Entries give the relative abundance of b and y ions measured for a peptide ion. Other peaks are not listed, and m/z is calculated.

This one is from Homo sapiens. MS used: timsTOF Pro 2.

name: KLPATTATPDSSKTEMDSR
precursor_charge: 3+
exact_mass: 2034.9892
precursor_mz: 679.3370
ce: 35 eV
peak_mz,INTENSITY,Annotation
433.705,1.000,y(7)^2
637.261,0.543,y(5)
866.404,0.109,y(7)
887.930,0.902,b(17)^2
897.912,0.783,y(17)^2
1155.495,0.457,y(10)
1252.547,0.228,y(11)
END

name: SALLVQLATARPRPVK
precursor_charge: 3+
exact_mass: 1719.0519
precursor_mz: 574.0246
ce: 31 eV
peak_mz,INTENSITY,Annotation
385.245,0.278,b(4)
484.313,0.273,b(5)
498.309,0.416,y(9)^2
554.851,0.411,y(10)^2
596.388,0.278,y(5)
612.372,0.273,b(6)
618.880,0.411,y(11)^2
668.415,0.890,y(12)^2
724.957,0.933,y(13)^2
725.456,0.445,b(7)
781.499,1.000,y(14)^2
817.017,0.483,y(15)^2
823.526,0.373,y(7)
1108.695,0.263,y(10)
END

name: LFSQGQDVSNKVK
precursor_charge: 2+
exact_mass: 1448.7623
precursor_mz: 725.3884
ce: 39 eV
peak_mz,INTENSITY,Annotation
348.192,0.643,b(3)
374.276,0.438,y(3)
488.319,0.351,y(4)
575.351,0.696,y(5)
661.330,0.205,b(6)
674.420,0.404,y(6)
776.357,0.117,b(7)
789.446,0.374,y(7)
875.426,0.234,b(8)
917.505,0.409,y(8)
974.527,0.357,y(9)
1076.501,0.363,b(10)
1102.585,0.287,y(10)
1189.617,1.000,y(11)
1204.596,0.292,b(11)
1336.686,0.193,y(12)
END

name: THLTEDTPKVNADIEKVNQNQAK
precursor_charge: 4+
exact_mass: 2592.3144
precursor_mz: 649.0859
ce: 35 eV
peak_mz,INTENSITY,Annotation
239.114,0.432,b(2)
352.198,0.326,b(3)
453.246,0.237,b(4)
460.251,0.316,y(4)
465.262,0.563,y(8)^2
582.288,0.263,b(5)
588.310,0.268,y(5)
654.333,0.516,b(12)^2
697.315,0.274,b(6)
702.353,1.000,y(6)
711.847,0.421,b(13)^2
736.379,0.469,y(13)^2
768.389,0.353,b(14)^2
785.913,0.705,y(14)^2
798.363,0.132,b(7)
801.421,0.574,y(7)
832.910,0.058,b(15)^2
898.487,0.358,y(16)^2
929.516,0.458,y(8)
949.010,0.432,y(17)^2
1003.513,0.126,b(18)^2
1006.524,0.279,y(18)^2
1058.559,0.416,y(9)
1071.045,0.453,y(19)^2
1171.643,0.226,y(10)
1286.670,0.237,y(11)
END

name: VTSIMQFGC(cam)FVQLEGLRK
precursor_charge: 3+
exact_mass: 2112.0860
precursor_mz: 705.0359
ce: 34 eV
peak_mz,INTENSITY,Annotation
473.319,0.247,y(4)
625.340,0.340,y(10)^2
653.850,1.000,y(11)^2
727.385,0.352,y(12)^2
791.414,0.352,y(13)^2
843.505,0.191,y(7)
856.934,0.407,y(14)^2
913.476,0.722,y(15)^2
942.573,0.444,y(8)
956.992,0.327,y(16)^2
1007.516,0.389,y(17)^2
1171.527,0.259,b(10)
1270.596,0.340,b(11)
1306.694,0.376,y(11)
END

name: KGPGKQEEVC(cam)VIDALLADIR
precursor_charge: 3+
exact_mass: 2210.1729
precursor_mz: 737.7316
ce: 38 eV
peak_mz,INTENSITY,Annotation
288.203,0.455,y(2)
427.722,0.306,b(8)^2
468.293,0.388,b(5)
474.267,0.642,y(4)
477.256,0.687,b(9)^2
549.830,0.836,y(10)^2
557.271,1.000,b(10)^2
587.351,0.970,y(5)
596.352,0.470,b(6)
606.806,0.396,b(11)^2
663.348,0.507,b(12)^2
700.435,0.589,y(6)
720.861,0.567,b(13)^2
725.394,0.366,b(7)
756.380,0.500,b(14)^2
771.472,0.306,y(7)
812.922,0.463,b(15)^2
854.437,0.522,b(8)
869.464,0.507,b(16)^2
886.499,0.552,y(8)
936.498,0.500,y(16)^2
953.505,0.612,b(9)
999.583,0.515,y(9)
1013.536,0.552,y(18)^2
1098.652,0.239,y(10)
1113.536,0.478,b(10)
1212.604,0.754,b(11)
1258.682,0.388,y(11)
END

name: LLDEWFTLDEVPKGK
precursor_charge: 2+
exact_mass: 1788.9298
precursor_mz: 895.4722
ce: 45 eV
peak_mz,INTENSITY,Annotation
342.202,0.630,b(3)
429.282,0.471,y(4)
471.245,0.428,b(4)
528.350,0.378,y(5)
657.393,0.815,y(6)
772.420,0.437,y(7)
804.393,0.471,b(6)
986.552,0.353,y(9)
1018.524,0.403,b(8)
1133.620,1.000,y(10)
1319.699,0.462,y(11)
1361.662,0.336,b(11)
1643.832,0.681,b(14)
END

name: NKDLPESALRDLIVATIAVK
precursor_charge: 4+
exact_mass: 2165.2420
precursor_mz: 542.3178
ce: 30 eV
peak_mz,INTENSITY,Annotation
317.218,0.427,y(3)
358.172,0.490,b(3)
428.214,0.614,b(8)^2
430.302,0.517,y(4)
471.256,0.607,b(4)
531.350,0.483,y(5)
568.309,0.310,b(5)
602.387,0.869,y(6)
620.320,0.600,b(11)^2
676.862,0.834,b(12)^2
691.940,0.697,y(13)^2
697.352,0.338,b(6)
701.456,0.669,y(7)
733.404,1.000,b(13)^2
735.456,0.600,y(14)^2
782.938,0.869,b(14)^2
784.384,0.766,b(7)
868.981,0.386,b(16)^2
1239.633,0.255,b(11)
END

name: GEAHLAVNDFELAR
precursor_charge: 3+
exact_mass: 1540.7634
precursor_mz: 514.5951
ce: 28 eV
peak_mz,INTENSITY,Annotation
246.156,0.065,y(2)
318.179,0.511,y(5)^2
359.240,0.518,y(3)
395.167,0.345,b(4)
396.704,0.676,b(8)^2
454.217,0.734,b(9)^2
488.283,1.000,y(4)
508.251,0.547,b(5)
579.289,0.396,b(6)
635.351,0.590,y(5)
678.357,0.770,b(7)
750.378,0.453,y(6)
792.400,0.317,b(8)
864.421,0.281,y(7)
907.427,0.798,b(9)
1054.495,0.446,b(10)
END